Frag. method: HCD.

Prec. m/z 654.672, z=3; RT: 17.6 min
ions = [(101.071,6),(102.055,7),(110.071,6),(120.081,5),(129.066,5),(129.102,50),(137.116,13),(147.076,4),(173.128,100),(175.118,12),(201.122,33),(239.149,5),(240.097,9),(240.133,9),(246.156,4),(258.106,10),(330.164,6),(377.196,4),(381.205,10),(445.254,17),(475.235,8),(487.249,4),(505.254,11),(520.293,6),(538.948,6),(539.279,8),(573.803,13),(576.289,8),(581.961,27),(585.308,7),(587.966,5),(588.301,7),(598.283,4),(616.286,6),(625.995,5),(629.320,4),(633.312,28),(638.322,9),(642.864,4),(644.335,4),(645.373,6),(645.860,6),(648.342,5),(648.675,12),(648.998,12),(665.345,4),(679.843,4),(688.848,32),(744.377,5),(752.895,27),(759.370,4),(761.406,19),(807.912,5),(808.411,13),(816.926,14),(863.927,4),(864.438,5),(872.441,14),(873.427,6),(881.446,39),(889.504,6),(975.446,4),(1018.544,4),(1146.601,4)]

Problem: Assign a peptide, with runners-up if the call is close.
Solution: SIEQKTEGAEKKQQMAR, probability 99%

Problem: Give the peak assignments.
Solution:
101.07,imm Q
102.06,imm E
129.07,GA internal
173.13,a2+
175.12,y1+
201.12,b2+
240.10,EQ-H2O internal
246.16,y2+
258.11,EQ internal
330.16,b3+
377.20,y3+
381.21,y6++
445.25,y7++
487.25,EQKT internal
505.25,y4+
573.80,y10++
587.97,y15+++
588.30,y15+++ isotope
616.29,y5-NH3+
629.32,y11-H2O++
633.31,y5+
638.32,y11++
649.00,prec-NH3+++
665.35,b12++
679.84,y12-H2O++
688.85,y12++
744.38,y6-NH3+
752.90,y13++
761.41,y6+
807.91,y14-H2O++
808.41,y14-NH3++
816.93,y14++
872.44,y15-H2O++
873.43,b8+
881.45,y15++
889.50,y7+
1018.54,y8+
1146.60,y10+